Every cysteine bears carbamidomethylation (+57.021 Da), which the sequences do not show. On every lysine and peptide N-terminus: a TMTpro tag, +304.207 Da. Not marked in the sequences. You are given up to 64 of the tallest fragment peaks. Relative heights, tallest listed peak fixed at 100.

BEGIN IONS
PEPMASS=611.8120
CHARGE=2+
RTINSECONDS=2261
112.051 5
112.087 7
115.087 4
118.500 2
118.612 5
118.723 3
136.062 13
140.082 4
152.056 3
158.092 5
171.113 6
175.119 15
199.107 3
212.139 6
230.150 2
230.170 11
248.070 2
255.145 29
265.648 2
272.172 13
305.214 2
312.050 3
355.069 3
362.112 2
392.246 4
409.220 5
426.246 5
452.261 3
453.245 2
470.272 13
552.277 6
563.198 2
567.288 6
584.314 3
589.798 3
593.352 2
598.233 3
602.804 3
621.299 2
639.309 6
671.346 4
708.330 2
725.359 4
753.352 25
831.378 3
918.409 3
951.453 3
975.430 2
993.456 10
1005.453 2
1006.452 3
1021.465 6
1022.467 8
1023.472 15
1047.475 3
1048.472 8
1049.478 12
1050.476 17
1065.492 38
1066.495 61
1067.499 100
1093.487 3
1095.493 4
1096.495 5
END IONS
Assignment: SCSNPTPR (0.99)
Precursor mass error: -0.2 ppm
Bonds covered: 6 of 7
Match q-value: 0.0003
Protein match: Semaphorin-5A (SEMA5A, Q13591)
Position in protein: 621-628
Species: Homo sapiens
Order not fixed by the main ion series: P5-T6
Labelled peaks: 255.145 -> y2-17, 753.352 -> b4, 175.119 -> y1, 272.172 -> y2, 470.272 -> y4, 112.087 -> imm R-17, 567.288 -> y5-17, 639.309 -> b3, 552.277 -> b2, 158.092 -> y1-17, 725.359 -> a4, 392.246 -> b1, 671.346 -> y6, 584.314 -> y5, 951.453 -> b6, 452.261 -> y4-18, 831.378 -> y7, 602.804 -> precursor-18^2, 453.245 -> y4-17, 305.214 -> intact tag, 621.299 -> b3-18, 362.112 -> int. CSN

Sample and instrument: The sample was sourced from Homo sapiens. Digestion: trypsin. Measured on Orbitrap Exploris 480 (HCD).